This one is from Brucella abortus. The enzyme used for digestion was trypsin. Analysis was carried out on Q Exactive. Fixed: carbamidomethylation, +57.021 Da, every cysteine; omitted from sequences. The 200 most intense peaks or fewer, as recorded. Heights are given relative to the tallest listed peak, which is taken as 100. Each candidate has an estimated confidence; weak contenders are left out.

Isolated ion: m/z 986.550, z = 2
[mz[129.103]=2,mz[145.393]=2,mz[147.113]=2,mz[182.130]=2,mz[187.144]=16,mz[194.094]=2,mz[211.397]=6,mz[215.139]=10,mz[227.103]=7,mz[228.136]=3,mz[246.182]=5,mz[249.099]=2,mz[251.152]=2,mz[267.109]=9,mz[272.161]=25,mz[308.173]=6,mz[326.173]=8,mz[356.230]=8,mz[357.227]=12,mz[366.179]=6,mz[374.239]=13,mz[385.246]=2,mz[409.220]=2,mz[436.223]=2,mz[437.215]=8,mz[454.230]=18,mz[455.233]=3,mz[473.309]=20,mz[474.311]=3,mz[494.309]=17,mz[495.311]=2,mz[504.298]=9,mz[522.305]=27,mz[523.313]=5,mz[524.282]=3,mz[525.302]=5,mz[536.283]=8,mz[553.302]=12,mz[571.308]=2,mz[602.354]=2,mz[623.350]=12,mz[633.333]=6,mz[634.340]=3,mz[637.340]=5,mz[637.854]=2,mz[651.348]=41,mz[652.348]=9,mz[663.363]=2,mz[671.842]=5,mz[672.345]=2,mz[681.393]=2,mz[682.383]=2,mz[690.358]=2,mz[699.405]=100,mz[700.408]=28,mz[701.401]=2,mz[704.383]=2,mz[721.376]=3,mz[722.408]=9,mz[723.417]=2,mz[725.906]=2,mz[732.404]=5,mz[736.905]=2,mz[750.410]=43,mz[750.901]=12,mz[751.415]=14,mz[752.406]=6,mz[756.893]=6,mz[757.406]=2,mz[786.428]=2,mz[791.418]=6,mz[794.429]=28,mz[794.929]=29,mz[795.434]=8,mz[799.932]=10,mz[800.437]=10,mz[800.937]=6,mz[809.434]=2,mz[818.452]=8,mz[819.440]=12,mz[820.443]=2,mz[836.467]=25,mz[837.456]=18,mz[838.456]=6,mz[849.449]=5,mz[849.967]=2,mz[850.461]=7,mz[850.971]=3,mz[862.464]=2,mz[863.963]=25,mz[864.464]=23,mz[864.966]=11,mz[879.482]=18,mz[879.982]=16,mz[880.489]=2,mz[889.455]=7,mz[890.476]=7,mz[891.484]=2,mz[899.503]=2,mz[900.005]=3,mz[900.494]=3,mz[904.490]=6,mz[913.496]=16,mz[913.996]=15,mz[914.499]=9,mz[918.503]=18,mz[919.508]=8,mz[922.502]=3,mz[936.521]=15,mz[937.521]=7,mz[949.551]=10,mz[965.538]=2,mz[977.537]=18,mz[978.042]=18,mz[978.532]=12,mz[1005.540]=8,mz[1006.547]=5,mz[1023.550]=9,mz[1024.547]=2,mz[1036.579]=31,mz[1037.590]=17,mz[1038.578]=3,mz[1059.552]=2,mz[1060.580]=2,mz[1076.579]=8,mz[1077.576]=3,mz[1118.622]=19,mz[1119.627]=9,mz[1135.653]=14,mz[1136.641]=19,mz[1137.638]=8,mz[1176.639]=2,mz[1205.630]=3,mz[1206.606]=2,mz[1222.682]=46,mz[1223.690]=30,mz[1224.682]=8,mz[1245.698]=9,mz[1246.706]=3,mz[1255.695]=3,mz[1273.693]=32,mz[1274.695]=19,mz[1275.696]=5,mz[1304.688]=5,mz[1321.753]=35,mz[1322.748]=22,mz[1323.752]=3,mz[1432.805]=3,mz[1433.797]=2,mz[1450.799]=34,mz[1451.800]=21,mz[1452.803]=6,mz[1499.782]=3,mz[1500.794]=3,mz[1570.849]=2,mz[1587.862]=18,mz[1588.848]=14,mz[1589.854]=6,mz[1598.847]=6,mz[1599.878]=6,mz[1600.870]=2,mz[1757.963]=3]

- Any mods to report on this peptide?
  No, there is none to report.

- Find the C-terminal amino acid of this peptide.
  K (lysine).

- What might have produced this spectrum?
  TIGLHEVSVSLHPEVQVK
Confidence in the match: confident

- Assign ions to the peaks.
  699.405 y_6, 1222.682 y_11, 750.410 b_7, 651.348 b_6, 1321.753 y_12, 1450.799 y_13, 1273.693 b_12, 1036.579 y_9, 1223.690 y_11 iso1, 794.929 y_14++ iso1, 700.408 y_6 iso1, 794.429 y_14++, 522.305 b_5, 836.467 y_7, 272.161 b_3, 863.963 b_16++, 864.464 b_16++ iso1, 1322.748 y_12 iso1, 1451.800 y_13 iso1, 473.309 y_4, 1274.695 b_12 iso1, 1136.641 b_11, 1118.622 b_11-H2O, 978.042 p-H2O++ iso1, 454.230 int(PEVQ), 1587.862 y_14, 977.537 p-H2O++, 879.482 y_16++, 837.456 b_8, 918.503 b_9-H2O, 1037.590 y_9 iso1, 494.309 a_5, 187.144 a_2, 913.496 b_17++, 879.982 y_16++ iso1, 913.996 b_17++ iso1, 936.521 b_9, 1135.653 y_10, 751.415 b_7 iso1, 374.239 y_3, 623.350 a_6, 819.440 b_8-H2O, 553.302 int(PEVQV), 864.966 b_16++ iso2, 800.437 b_15++ iso1, 949.551 y_8, 799.932 b_15++, 215.139 b_2, 504.298 b_5-H2O, 267.109 int(HE), 652.348 b_6 iso1, 1119.627 b_11-H2O iso1, 1245.698 a_12, 1023.550 b_10, 914.499 b_17++ iso2, 356.230 y_3-H2O, 437.215 int(GLHE), 1137.638 b_11 iso1, 818.452 y_7-H2O, 919.508 b_9-H2O iso1, 1005.540 b_10-H2O, 795.434 y_14++ iso2, 326.173 int(PEV), 227.103 int(PE), 937.521 b_9 iso1, 633.333 b_6-H2O, 1598.847 b_15, 1452.803 y_13 iso2, 308.173 int(GLH), 800.937 b_15++ iso2, 838.456 b_8 iso1, 366.179 int(HEV), 904.490 b_17-H2O++, 246.182 y_2, 523.313 b_5 iso1, 1275.696 b_12 iso2, 1006.547 b_10-H2O iso1, 732.404 b_7-H2O, 1323.752 y_12 iso2, 228.136 int(VQ), 634.340 b_6-H2O iso1, 1246.706 a_12 iso1, 455.233 int(PEVQ) iso1, 1499.782 b_14, 1757.963 y_16, 474.311 y_4 iso1, 1255.695 b_12-H2O, 1500.794 b_14 iso1, 1024.547 b_10 iso1, 880.489 y_16++ iso2, 495.311 a_5 iso1, 820.443 b_8-H2O iso1, 602.354 y_5, 385.246 b_4, 681.393 y_6-H2O, 725.906 y_13++, 147.113 y_1, 249.099 int(HE-H2O), 251.152 int(LH), 682.383 y_6-NH3, 129.103 y_1-H2O